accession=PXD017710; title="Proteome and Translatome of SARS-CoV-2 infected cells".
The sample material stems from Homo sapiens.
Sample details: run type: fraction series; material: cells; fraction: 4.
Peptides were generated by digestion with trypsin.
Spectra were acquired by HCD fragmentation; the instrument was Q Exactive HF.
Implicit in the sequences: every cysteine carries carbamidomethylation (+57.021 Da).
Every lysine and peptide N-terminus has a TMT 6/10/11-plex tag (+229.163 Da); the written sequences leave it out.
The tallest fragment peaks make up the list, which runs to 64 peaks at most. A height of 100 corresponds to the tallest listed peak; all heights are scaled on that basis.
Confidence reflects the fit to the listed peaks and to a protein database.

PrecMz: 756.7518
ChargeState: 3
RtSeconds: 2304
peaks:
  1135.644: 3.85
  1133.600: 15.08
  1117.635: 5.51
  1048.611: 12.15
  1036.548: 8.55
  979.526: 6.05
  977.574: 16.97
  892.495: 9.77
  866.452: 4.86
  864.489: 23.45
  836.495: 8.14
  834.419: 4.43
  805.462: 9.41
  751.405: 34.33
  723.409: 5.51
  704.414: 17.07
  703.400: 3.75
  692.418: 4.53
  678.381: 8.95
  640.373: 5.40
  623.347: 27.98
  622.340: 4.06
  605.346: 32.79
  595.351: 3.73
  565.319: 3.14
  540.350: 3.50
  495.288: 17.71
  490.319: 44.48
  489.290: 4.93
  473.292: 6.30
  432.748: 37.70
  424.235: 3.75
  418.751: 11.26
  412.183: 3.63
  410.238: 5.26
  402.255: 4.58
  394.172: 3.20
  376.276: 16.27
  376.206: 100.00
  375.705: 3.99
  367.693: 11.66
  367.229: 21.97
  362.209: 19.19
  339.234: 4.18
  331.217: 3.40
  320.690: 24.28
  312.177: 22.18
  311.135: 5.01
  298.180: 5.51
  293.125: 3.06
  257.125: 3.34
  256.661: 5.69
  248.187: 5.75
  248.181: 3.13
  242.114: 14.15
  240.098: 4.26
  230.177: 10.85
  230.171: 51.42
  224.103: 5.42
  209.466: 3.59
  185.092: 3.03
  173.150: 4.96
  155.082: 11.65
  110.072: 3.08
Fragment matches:
376.28,y1
490.32,y2
605.35,y3
704.41,y4
805.46,y5
892.50,y6
979.53,y7
1036.55,y8
1133.60,y9
367.23,b1
495.29,b2
623.35,b3
312.18,b3²⁺
751.41,b4
376.21,b4²⁺
864.49,b5
432.75,b5²⁺
977.57,b6
489.29,b6²⁺
1048.61,b7
1135.64,b8
473.29,y2-NH3
367.69,b4-NH3²⁺
424.24,b5-NH3²⁺
1117.64,b8-H2O
339.23,a1
595.35,a3
723.41,a4
836.50,a5
155.08,int PG
185.09,int SP
224.10,int SPG-H2O
242.11,int SPG
257.13,int QQ
110.07,H immonium
230.17,whole tag
ID: HQQQLLASPGSSTVDNK (confidence 99%)
Modified residues: only the fixed ones
Mass error: +2.7 ppm
Share of listed intensity explained: 78%
Bonds covered: 16 of 16
Protein: Exportin-4 (XPO4, Q9C0E2)
Precursor neutral mass: 2267.234 Da